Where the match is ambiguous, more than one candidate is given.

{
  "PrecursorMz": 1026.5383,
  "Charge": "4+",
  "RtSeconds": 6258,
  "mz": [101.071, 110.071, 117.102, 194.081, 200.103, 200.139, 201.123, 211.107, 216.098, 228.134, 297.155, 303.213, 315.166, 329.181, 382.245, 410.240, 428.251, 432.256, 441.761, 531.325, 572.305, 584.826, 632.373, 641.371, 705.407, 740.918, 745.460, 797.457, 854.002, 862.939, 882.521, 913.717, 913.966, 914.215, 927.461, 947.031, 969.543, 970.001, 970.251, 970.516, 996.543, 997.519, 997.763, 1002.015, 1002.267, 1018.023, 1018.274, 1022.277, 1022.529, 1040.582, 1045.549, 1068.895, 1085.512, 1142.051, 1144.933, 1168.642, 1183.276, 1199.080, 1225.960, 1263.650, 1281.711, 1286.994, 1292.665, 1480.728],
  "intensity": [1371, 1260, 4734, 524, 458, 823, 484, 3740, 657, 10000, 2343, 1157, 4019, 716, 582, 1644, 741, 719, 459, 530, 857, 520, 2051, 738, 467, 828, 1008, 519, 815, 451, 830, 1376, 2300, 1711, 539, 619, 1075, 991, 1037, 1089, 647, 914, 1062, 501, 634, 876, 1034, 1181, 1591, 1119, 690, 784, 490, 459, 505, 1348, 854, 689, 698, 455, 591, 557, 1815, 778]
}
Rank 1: VQSLQDEVAFLRSNHEEEVADLLAQIQASHITVERK
Probability correct: 0.99
Modifications: none
Precursor mass error: +3.8 ppm
Matched intensity: 68%
Backbone bonds with an ion: 22 of 35
From protein: Neurofilament medium polypeptide (Nefm, P08553)
Location: 222-257
Measured neutral mass: 4102.124 Da
Order taken from the database: V1-Q2, E7-V8, A9-H15, E17-V19, A20-D21, A24-Q25, R35-K36
Explained peaks: immonium Q (101.07), immonium H (110.07), int(AQ) (200.10), a2+ (200.14), int(SL) (201.12), b2-NH3+ (211.11), int(QS) (216.10), b2+ (228.13), b3-H2O+ (297.16), y2+ (303.21), b3+ (315.17), int(QSL) (329.18), b4-H2O+ (410.24), b4+ (428.25), y3+ (432.26), y7++ (441.76), y4+ (531.33), y10++ (584.83), y5+ (632.37), y11++ (641.37), y13++ (740.92), y6+ (745.46), y14++ (797.46), y15++ (854.00), b15++ (862.94), y7+ (882.52), b16++ (927.46), y17++ (947.03), y8+ (969.54), prec-NH3++++ (1022.28), prec-NH3++++ 13C (1022.53), y9+ (1040.58), y28+++ (1068.90), y30+++ (1144.93), y10+ (1168.64), y31+++ (1183.28), b21++ (1199.08), y32+++ (1225.96), y33+++ (1263.65), y34+++ (1292.67)

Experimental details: Biological source: Mus musculus. Recorded for this sample: strain: C57BL/10J; extract: SDS lysate, MED FASP LysC and trypsin digest. The digesting enzyme was trypsin. Acquisition: HCD on Q Exactive HF.